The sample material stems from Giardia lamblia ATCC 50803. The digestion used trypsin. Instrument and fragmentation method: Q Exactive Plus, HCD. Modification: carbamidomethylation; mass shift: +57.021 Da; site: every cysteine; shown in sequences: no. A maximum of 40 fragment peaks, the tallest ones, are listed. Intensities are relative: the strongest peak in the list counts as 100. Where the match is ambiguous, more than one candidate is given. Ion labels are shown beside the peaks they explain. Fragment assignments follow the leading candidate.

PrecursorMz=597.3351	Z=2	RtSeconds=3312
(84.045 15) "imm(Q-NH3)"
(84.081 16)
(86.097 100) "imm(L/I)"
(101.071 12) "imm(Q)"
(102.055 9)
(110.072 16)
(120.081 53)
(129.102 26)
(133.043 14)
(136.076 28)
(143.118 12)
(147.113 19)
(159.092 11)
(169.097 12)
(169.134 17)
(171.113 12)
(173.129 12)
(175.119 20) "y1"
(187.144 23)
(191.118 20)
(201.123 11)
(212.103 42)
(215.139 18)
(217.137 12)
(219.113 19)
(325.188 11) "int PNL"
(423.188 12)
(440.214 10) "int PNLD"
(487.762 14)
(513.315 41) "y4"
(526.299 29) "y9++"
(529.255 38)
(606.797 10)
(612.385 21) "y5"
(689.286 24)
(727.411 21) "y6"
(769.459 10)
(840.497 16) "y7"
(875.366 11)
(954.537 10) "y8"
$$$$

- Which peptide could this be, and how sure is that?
  AAPNLDVPLQR - 0.99